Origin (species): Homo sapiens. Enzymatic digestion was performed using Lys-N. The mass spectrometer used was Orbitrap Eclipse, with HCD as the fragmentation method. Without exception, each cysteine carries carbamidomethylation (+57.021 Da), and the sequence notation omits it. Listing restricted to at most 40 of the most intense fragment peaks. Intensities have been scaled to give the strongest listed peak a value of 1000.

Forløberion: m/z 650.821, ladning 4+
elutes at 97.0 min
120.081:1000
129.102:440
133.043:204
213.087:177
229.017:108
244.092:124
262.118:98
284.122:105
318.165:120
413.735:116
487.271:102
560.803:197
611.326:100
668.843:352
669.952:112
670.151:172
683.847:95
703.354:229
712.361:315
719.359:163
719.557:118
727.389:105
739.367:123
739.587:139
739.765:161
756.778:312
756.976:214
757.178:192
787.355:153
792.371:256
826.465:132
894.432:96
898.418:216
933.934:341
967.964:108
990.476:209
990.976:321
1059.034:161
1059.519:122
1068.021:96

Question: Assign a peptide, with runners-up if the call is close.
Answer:
- KYRAAHVFFTDSCPDALFNELV, 0.99

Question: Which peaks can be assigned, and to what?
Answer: 120.081 immonium F, 133.043 immonium C(cam), 213.087 internal-PD, 244.092 internal-NE, 262.118 internal-FN, 284.122 internal-PDA, 413.735 b_7^2+, 487.271 b_8^2+, 560.803 b_9^2+, 611.326 b_10^2+, 668.843 b_11^2+, 703.354 b_12-H2O^2+, 712.361 b_12^2+, 727.389 b_6, 792.371 b_13^2+, 826.465 b_7, 898.418 b_15^2+, 933.934 b_16^2+, 990.476 b_17^2+, 990.976 b_17^2+ iso1

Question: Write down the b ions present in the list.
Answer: b6, b7, b8, b9, b10, b11, b12, b13, b15, b16 and b17.